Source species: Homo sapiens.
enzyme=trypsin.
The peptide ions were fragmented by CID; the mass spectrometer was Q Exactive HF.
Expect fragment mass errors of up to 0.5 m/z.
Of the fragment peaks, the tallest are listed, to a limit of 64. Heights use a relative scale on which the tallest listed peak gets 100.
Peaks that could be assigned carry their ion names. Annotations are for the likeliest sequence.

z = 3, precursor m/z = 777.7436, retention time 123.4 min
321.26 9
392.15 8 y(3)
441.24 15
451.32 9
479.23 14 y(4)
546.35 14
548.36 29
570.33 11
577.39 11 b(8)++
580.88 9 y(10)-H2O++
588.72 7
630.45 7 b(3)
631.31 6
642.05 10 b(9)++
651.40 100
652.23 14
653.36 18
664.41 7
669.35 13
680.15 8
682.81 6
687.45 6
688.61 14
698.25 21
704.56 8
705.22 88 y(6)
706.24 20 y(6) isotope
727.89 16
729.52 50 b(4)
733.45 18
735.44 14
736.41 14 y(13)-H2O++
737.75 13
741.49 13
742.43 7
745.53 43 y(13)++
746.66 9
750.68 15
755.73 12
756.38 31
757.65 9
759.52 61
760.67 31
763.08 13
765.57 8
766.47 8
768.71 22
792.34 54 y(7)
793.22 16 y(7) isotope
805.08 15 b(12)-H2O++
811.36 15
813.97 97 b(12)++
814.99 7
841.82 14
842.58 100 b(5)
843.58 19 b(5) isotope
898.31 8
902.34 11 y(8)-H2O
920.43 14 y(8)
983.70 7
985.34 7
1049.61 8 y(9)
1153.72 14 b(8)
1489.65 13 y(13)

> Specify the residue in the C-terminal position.
R, arginine.

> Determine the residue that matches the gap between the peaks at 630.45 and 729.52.
Peak-to-peak difference 99.07; matches valine (V), residue mass 99.07.

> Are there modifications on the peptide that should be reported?
Reportable modification: yes; a TMTpro tag on the N-terminus and carbamidomethylation on C16.

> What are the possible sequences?
1) (tmtpro)-LVLVLPDVEEQSPESC(cam)GR, probability 99%

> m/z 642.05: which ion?
The ion b(9)++ gives the peak at m/z 642.05; it corresponds to the first 9 residues (LVLVLPDVE), charge 2+.

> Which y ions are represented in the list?
y3, y4, y6, y7, y8, y9 and y13.